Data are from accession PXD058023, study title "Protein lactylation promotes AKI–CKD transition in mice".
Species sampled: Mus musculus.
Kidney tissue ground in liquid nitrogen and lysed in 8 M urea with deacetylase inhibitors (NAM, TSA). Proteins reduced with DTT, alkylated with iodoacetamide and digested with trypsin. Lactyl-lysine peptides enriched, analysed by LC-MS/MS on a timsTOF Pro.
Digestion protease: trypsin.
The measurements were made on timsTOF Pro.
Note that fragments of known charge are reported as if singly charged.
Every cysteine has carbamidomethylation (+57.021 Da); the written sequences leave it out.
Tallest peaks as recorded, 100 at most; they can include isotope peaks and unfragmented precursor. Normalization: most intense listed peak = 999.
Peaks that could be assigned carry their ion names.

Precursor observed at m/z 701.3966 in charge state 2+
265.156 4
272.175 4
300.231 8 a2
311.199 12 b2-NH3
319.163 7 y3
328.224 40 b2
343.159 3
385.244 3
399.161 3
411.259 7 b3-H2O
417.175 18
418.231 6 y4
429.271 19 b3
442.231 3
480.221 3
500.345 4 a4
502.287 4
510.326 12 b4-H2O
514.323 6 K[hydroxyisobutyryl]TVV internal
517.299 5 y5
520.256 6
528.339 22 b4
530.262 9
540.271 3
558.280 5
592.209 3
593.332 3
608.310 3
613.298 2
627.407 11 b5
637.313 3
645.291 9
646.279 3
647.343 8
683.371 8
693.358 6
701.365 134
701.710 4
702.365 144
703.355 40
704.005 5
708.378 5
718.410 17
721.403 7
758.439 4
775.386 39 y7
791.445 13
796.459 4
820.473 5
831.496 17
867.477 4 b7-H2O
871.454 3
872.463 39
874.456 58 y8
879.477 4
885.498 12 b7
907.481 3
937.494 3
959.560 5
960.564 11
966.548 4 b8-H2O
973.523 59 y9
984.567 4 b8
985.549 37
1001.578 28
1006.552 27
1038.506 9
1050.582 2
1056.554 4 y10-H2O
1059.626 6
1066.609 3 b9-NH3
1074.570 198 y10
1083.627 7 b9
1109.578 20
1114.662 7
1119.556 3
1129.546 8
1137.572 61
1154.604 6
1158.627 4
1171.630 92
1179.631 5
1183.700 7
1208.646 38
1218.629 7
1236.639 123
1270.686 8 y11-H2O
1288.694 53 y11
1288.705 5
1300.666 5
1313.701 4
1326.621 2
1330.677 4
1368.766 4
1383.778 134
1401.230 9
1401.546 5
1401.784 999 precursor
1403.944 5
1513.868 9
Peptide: IK[hydroxyisobutyryl]TVVEEVVDGK, probability 0.90
Modifications: hydroxyisobutyrylation on K2
Molecular formula: C62H108N14O22
Theoretical neutral mass: 1400.7763 Da
Mass error: +1.7 ppm
Matched intensity: 56%
Cleavages seen: 8 of 11
From protein: Keratin, type I cytoskeletal 20 (Krt20, Q9D312)
Protein's organism: Mus musculus
Observed mass: 1400.779 Da
Order not shown by the fragments: D10-K12